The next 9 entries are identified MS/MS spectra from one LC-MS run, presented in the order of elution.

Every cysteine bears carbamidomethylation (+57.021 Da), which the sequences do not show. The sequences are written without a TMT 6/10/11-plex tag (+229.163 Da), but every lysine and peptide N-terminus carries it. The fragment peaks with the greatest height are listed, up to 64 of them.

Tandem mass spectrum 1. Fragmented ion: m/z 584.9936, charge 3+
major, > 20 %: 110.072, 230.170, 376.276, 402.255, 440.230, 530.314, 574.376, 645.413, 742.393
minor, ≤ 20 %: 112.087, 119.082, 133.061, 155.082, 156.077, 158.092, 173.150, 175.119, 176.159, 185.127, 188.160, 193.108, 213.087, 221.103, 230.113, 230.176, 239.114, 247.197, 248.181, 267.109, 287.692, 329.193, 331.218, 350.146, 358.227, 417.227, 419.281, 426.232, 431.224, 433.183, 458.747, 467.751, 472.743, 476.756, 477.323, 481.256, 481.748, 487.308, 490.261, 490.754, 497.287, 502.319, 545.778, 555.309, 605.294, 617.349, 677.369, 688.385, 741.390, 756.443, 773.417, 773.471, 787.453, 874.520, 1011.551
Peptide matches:
1. TAQPDHTQAPTK, high
Explained intensity: 71%
Bonds covered: 10 of 11
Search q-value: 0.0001
Protein match: Methyl-CpG-binding domain protein 1 (MBD1, Q9UIS9)
Assigned peaks: 110.072 [H immonium], 213.087 [internal-PD], 221.103 [internal-HT-H2O], 230.113 [internal-TQ], 230.170 [whole tag], 239.114 [internal-HT], 287.692 [y3^2], 331.218 [b1], 350.146 [internal-PDH], 376.276 [y1], 402.255 [b2], 431.224 [b6-H2O^2], 440.230 [b6^2], 477.323 [y2], 481.748 [b7-H2O^2], 490.754 [b7^2], 497.287 [y7-H2O^2], 502.319 [a3], 530.314 [b3], 545.778 [b8-H2O^2], 574.376 [y3], 645.413 [y4], 742.393 [b5], 756.443 [y5-NH3], 773.471 [y5], 874.520 [y6]

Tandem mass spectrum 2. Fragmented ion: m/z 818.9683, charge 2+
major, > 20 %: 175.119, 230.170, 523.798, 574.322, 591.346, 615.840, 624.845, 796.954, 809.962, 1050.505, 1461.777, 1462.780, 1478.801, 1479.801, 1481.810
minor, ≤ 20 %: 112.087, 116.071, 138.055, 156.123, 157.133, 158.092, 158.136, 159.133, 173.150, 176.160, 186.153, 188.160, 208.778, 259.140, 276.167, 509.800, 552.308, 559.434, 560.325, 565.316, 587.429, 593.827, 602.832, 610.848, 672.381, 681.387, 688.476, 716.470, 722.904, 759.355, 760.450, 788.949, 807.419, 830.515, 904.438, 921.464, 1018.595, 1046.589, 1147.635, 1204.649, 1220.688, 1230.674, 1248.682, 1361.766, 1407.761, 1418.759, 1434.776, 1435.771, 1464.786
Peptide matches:
1. KENSETTLTR, high
Explained intensity: 51%
Bonds covered: 8 of 9
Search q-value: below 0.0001
Protein match: Ladinin-1 (LAD1, O00515)
Assigned peaks: 112.087 [R-NH3 immonium], 158.092 [y1-NH3], 175.119 [y1], 230.170 [whole tag], 259.140 [y2-NH3], 276.167 [y2], 523.798 [b5^2], 559.434 [a1], 565.316 [b6-H2O^2], 574.322 [b6^2], 587.429 [b1], 591.346 [y5], 615.840 [b7-H2O^2], 624.845 [b7^2], 672.381 [b8-H2O^2], 681.387 [b8^2], 688.476 [a2], 716.470 [b2], 722.904 [b9-H2O^2], 807.419 [y7], 809.962 [precursor-H2O^2], 830.515 [b3], 904.438 [y8-NH3], 921.464 [y8], 1018.595 [a5], 1046.589 [b5], 1050.505 [y9], 1147.635 [b6], 1220.688 [a7], 1230.674 [b7-H2O], 1248.682 [b7], 1361.766 [b8]

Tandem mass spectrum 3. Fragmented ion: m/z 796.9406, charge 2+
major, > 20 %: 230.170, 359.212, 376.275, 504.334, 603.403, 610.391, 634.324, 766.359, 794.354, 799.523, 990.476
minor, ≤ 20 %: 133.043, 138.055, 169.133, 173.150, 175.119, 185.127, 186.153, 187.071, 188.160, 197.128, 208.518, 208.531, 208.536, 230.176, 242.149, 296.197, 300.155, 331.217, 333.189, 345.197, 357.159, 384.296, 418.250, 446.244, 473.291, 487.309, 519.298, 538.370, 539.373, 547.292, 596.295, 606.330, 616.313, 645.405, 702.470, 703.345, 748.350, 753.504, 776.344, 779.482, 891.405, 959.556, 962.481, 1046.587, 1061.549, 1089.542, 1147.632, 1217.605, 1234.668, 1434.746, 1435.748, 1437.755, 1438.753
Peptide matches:
1. ESTSCPVVQK, high
Explained intensity: 72%
Bonds covered: 9 of 9
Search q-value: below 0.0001
Protein match: Nucleolar protein 11 (NOL11, Q9H8H0)
Assigned peaks: 133.043 [C(cam) immonium], 169.133 [internal-PV-CO], 197.128 [internal-PV], 230.170 [whole tag], 296.197 [internal-PVV], 331.217 [a1], 357.159 [internal-CPV], 359.212 [b1], 376.275 [y1], 418.250 [a2], 446.244 [b2], 487.309 [y2-NH3], 504.334 [y2], 519.298 [a3], 547.292 [b3], 603.403 [y3], 606.330 [a4], 616.313 [b4-H2O], 634.324 [b4], 702.470 [y4], 766.359 [a5], 776.344 [b5-H2O], 794.354 [b5], 799.523 [y5], 891.405 [b6], 959.556 [y6], 962.481 [a7], 990.476 [b7], 1046.587 [y7], 1061.549 [a8], 1089.542 [b8], 1147.632 [y8], 1217.605 [b9], 1234.668 [y9]

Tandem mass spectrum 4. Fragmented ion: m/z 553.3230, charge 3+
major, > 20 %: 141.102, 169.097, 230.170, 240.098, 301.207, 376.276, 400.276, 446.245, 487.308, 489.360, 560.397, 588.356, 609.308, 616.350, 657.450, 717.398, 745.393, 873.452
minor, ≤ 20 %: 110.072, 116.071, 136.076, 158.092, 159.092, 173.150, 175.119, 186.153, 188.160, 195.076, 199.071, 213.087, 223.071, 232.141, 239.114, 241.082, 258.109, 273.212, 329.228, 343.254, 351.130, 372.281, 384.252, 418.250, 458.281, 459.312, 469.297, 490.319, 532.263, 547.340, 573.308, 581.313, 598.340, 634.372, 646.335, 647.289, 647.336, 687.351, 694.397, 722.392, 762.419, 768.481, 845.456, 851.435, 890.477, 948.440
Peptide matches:
1. AVSEEQQPALK, high
Explained intensity: 71%
Bonds covered: 10 of 10
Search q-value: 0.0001
Protein match: ATP-binding cassette sub-family F member 1 (ABCF1, Q8NE71)
Assigned peaks: 141.102 [internal-PA-CO], 169.097 [internal-PA], 230.170 [whole tag], 240.098 [internal-EQ-H2O], 258.109 [internal-EQ], 273.212 [a1], 301.207 [b1], 329.228 [y4^2], 372.281 [a2], 376.276 [y1], 400.276 [b2], 459.312 [a3], 469.297 [b3-H2O], 487.308 [b3], 489.360 [y2], 560.397 [y3], 588.356 [a4], 598.340 [b4-H2O], 616.350 [b4], 657.450 [y4], 717.398 [a5], 745.393 [b5], 768.481 [y5-NH3], 845.456 [a6], 873.452 [b6]

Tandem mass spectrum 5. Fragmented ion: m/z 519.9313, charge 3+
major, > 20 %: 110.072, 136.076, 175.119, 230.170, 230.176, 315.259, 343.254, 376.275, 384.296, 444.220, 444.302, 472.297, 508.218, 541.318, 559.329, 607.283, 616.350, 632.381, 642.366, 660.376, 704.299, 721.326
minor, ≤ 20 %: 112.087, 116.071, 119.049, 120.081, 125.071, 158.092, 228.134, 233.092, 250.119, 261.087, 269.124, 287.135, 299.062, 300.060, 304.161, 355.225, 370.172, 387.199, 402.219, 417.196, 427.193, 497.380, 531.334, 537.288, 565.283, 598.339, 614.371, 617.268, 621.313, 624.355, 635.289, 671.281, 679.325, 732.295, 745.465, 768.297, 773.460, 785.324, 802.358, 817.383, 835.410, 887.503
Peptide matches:
1. LESTLNYGM(ox)ER, high
Explained intensity: 72%
Bonds covered: 9 of 10
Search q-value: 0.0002
Protein match: Coatomer subunit beta' (COPB2, P35606)
Assigned peaks: 112.087 [R-NH3 immonium], 136.076 [Y immonium], 158.092 [y1-NH3], 175.119 [y1], 228.134 [internal-LN], 230.170 [whole tag], 287.135 [y2-NH3], 304.161 [y2], 315.259 [a1], 343.254 [b1], 387.199 [y3-CH4SO], 444.220 [y4-CH4SO], 444.302 [a2], 472.297 [b2], 508.218 [y4], 531.334 [a3], 541.318 [b3-H2O], 559.329 [b3], 607.283 [y5-CH4SO], 632.381 [a4], 642.366 [b4-H2O], 660.376 [b4], 671.281 [y5], 721.326 [y6-CH4SO], 745.465 [a5], 768.297 [y6-NH3], 773.460 [b5], 785.324 [y6], 887.503 [b6]

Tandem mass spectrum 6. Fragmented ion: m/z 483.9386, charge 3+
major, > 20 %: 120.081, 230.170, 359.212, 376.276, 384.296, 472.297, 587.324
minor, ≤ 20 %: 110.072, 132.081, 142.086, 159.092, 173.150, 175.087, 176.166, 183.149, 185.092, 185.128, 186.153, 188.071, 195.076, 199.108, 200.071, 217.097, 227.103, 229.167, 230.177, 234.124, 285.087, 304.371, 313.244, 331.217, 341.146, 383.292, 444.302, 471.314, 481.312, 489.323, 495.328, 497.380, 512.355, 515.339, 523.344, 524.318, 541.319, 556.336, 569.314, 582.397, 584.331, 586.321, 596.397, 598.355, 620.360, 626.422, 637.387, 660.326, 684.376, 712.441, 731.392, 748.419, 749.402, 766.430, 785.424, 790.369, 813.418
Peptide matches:
1. EIDPENFK, high
Explained intensity: 71%
Bonds covered: 7 of 7
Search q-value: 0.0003
Protein match: Small subunit processome component 20 homolog (UTP20, O75691)
Assigned peaks: 120.081 [F immonium], 199.108 [internal-PE-CO], 227.103 [internal-PE], 230.170 [whole tag], 331.217 [a1], 341.146 [internal-PEN], 359.212 [b1], 376.276 [y1], 444.302 [a2], 472.297 [b2], 523.344 [y2], 569.314 [b3-H2O], 587.324 [b3], 620.360 [y3-NH3], 637.387 [y3], 684.376 [b4], 748.419 [y4-H2O], 749.402 [y4-NH3], 766.430 [y4], 785.424 [a5], 813.418 [b5]

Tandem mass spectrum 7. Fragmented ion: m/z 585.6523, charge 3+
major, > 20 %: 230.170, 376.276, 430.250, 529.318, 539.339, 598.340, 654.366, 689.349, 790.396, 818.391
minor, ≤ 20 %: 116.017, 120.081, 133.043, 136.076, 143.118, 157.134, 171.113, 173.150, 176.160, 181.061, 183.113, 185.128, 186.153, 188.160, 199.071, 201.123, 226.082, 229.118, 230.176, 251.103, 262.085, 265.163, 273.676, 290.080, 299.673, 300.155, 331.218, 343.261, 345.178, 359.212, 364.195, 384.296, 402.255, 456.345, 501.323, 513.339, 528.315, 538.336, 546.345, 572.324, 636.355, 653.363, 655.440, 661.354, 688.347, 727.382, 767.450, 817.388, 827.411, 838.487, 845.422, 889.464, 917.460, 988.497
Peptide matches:
1. EAVCEVALDYK, high
Explained intensity: 80%
Bonds covered: 10 of 10
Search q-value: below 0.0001
Protein match: Spectrin beta chain, non-erythrocytic 1 (SPTBN1, Q01082)
Assigned peaks: 133.043 [C(cam) immonium], 136.076 [Y immonium], 143.118 [internal-AV-CO], 157.134 [internal-AL-CO], 171.113 [internal-AV], 185.128 [internal-AL], 201.123 [internal-EV-CO], 229.118 [internal-EV], 230.170 [whole tag], 262.085 [internal-CE-CO], 290.080 [internal-CE], 300.155 [internal-EVA], 331.218 [a1], 359.212 [b1], 376.276 [y1], 402.255 [a2], 430.250 [b2], 501.323 [a3], 529.318 [b3], 539.339 [y2], 636.355 [y3-H2O], 654.366 [y3], 661.354 [a4], 689.349 [b4], 767.450 [y4], 790.396 [a5], 818.391 [b5], 838.487 [y5], 889.464 [a6], 917.460 [b6], 988.497 [b7]

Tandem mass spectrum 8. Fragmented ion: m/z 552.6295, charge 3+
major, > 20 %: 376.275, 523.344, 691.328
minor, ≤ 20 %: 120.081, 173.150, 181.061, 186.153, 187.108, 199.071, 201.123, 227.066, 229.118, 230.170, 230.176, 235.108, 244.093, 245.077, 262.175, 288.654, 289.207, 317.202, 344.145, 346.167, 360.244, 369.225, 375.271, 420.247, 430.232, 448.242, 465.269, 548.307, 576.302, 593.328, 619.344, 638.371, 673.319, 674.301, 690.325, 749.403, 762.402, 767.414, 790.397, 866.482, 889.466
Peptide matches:
1. SMQDVVEDFK, high
Explained intensity: 88%
Bonds covered: 9 of 9
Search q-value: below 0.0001
Protein match: Keratin, type II cytoskeletal 7 (KRT7, P08729)
Assigned peaks: 120.081 [F immonium], 201.123 [internal-VE-CO], 227.066 [internal-ED-H2O], 229.118 [internal-VE], 230.170 [whole tag], 244.093 [internal-QD], 245.077 [internal-ED], 262.175 [y2^2], 289.207 [a1], 317.202 [b1], 344.145 [internal-VED], 376.275 [y1], 420.247 [a2], 430.232 [b2-H2O], 448.242 [b2], 523.344 [y2], 548.307 [a3], 576.302 [b3], 638.371 [y3], 673.319 [b4-H2O], 674.301 [b4-NH3], 691.328 [b4], 749.403 [y4-H2O], 762.402 [a5], 767.414 [y4], 790.397 [b5], 866.482 [y5], 889.466 [b6]

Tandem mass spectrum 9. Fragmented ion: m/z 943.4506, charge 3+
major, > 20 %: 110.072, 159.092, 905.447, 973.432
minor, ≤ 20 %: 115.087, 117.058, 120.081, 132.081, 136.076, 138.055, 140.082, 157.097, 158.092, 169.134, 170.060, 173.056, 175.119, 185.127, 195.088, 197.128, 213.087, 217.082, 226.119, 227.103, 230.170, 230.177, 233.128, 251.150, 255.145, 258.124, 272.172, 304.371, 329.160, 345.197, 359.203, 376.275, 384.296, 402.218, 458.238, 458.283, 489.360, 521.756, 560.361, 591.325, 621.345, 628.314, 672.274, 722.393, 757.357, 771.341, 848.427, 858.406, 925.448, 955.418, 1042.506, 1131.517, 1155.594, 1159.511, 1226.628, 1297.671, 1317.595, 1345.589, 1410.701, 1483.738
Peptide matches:
1. DGPEETDWWWAALHGQEGYVPR, high
Explained intensity: 80%
Bonds covered: 17 of 21
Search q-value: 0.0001
Protein match: RelA-associated inhibitor (PPP1R13L, Q8WUF5)
Assigned peaks: 110.072 [H immonium], 136.076 [Y immonium], 158.092 [y1-NH3], 159.092 [W immonium], 169.134 [internal-VP-CO], 175.119 [y1], 185.127 [internal-AL], 195.088 [internal-HG], 197.128 [internal-VP], 217.082 [internal-TD], 227.103 [internal-PE], 230.170 [whole tag], 251.150 [internal-LH], 255.145 [y2-NH3], 258.124 [internal-WA], 272.172 [y2], 329.160 [internal-WAA], 345.197 [b1], 402.218 [b2], 521.756 [y9^2], 591.325 [y5], 628.314 [b4], 757.357 [b5], 848.427 [y7], 858.406 [b6], 905.447 [y8], 955.418 [b7-H2O], 973.432 [b7], 1042.506 [y9], 1131.517 [a8], 1155.594 [y10], 1159.511 [b8], 1226.628 [y11], 1297.671 [y12], 1317.595 [a9], 1345.589 [b9], 1483.738 [y13]

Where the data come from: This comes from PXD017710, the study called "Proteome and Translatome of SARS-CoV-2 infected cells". Sampled organism(s): Homo sapiens. Recorded for this sample: run type: fraction series; material: cells; fraction: 3. Proteins were digested with trypsin. Acquisition details: instrument Q Exactive HF, fragmentation HCD.